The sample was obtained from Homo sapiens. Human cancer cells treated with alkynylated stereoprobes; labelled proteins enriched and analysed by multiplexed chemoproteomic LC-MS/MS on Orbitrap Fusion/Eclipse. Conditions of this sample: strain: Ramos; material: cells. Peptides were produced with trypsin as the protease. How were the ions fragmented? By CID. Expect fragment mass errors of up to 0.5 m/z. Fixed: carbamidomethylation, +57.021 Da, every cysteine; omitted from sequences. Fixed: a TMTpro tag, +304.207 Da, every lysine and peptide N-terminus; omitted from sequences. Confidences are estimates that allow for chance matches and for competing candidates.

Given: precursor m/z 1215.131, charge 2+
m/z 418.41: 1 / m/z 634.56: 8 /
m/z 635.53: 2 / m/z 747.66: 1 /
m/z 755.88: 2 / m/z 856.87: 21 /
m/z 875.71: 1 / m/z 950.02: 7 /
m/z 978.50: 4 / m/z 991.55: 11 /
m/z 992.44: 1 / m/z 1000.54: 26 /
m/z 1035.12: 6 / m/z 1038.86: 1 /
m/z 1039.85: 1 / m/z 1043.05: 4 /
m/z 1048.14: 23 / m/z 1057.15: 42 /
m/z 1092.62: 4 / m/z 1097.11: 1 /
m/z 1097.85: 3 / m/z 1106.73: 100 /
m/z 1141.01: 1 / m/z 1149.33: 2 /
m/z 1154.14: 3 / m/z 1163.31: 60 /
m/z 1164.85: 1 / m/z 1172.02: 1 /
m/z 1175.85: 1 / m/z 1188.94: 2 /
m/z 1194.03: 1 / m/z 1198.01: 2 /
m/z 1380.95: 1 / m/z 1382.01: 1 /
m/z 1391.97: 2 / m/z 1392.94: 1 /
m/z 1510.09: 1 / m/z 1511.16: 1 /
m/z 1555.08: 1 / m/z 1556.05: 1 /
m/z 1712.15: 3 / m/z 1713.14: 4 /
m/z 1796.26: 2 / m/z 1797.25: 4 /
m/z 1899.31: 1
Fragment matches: y_15 1796.26 | b_3 +LTD 634.56 | b_9 1380.95 | b_10 +E 1510.09 | b_12 +SD 1712.15 | b_12(2+) 856.87 | b_3 iso1 635.53 | b_9 iso1 1382.01 | b_10 iso1 1511.16
Best match: LTDIQYGREESDWTIVLS
Chance of being right: 90%
PTMs: only the fixed ones | Formula: C102[13C]7H170N24[15N]2O36 | Theoretical neutral mass: 2428.2447 Da | Matched intensity: 11% | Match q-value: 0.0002 | Protein: Branched-chain-amino-acid aminotransferase, cytosolic (BCAT1, P54687) | Residues: 369-386 | Observed mass: 2428.247 Da | Residues whose order the peaks leave open: L1-D3, I4-E9, S11-D12, W13-S18